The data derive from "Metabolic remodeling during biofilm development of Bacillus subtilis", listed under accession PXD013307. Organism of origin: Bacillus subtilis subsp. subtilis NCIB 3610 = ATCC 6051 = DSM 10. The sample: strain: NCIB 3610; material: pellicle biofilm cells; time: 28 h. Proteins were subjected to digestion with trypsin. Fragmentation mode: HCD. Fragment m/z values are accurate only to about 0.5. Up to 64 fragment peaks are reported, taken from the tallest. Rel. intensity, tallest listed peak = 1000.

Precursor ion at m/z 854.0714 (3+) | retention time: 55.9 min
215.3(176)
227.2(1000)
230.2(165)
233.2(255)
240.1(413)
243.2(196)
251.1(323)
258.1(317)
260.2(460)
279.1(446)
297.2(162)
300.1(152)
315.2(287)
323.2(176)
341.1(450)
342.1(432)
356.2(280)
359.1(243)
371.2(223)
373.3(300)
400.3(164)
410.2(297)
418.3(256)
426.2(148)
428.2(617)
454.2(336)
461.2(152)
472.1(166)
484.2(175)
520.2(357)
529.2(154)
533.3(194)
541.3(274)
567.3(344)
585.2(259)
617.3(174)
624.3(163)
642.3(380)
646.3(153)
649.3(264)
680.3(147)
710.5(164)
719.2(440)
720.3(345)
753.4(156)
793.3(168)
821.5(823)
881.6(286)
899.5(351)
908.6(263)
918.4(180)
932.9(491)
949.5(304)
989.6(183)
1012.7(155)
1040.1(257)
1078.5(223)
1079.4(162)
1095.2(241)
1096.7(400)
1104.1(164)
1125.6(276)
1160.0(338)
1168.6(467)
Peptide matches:
* YDAGTLGNHEFNYGLDFLDGTIK: strong, 90%
Mods: none
Precursor error: +0.2 ppm
Explained intensity: 16%
Cleavages seen: 8 of 22
Protein match: Trifunctional nucleotide phosphoesterase protein YfkN (yfkN, O34313)
Observed mass: 2559.192 Da
Residues the ladder does not order: Y1-D2, A3-Y13, G14-L15, G20-T21, I22-K23
Peak annotations: 243.2 = y2-NH3, 251.1 = a2, 260.2 = y2, 279.1 = b2, 400.3 = y4-H2O, 418.3 = y4, 533.3 = y5, 646.3 = y6, 793.3 = y7, 908.6 = y8, 1078.5 = y10, 1079.4 = y10 M+1